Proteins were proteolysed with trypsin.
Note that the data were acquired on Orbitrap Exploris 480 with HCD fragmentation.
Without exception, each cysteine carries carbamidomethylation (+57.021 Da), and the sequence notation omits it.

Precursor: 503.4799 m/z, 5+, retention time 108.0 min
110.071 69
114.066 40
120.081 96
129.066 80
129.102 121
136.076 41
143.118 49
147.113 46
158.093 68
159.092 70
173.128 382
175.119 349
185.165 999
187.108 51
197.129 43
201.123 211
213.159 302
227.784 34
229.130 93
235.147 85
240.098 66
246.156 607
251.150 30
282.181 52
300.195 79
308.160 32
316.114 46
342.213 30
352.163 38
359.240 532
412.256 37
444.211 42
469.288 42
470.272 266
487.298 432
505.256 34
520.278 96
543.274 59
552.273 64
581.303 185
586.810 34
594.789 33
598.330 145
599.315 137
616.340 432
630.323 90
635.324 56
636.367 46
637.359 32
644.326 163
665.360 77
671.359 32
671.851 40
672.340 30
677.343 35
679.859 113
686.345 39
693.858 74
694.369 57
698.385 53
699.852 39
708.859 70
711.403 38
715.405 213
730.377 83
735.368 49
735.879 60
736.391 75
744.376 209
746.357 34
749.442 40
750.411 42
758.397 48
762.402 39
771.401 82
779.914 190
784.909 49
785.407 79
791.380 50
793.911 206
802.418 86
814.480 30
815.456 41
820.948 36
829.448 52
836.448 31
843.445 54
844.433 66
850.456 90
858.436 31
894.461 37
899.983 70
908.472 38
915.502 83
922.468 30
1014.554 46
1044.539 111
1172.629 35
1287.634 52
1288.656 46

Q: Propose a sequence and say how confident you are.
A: LVSLVDHLHLEKDEAVVEQIAR
Confidence: near certain, 99%

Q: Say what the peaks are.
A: 175.12: y1 | 246.16: y2 | 359.24: y3 | 487.30: y4 | 616.34: y5 | 715.41: y6 | 814.48: y7 | 693.86: y12++ | 213.16: b2 | 300.20: b3 | 1014.55: b9 | 750.41: b13++ | 850.46: b15++ | 899.98: b16++ | 158.09: y1-NH3 | 229.13: y2-NH3 | 342.21: y3-NH3 | 469.29: y4-H2O | 470.27: y4-NH3 | 598.33: y5-H2O | 599.32: y5-NH3 | 698.39: y6-NH3 | 282.18: b3-H2O | 185.17: a2 | 173.13: int. SL-CO | 187.11: int. VS | 201.12: int. SL | 251.15: int. HL | 316.11: int. DEA | 352.16: int. VDH | 444.21: int. KDEA | 110.07: immonium H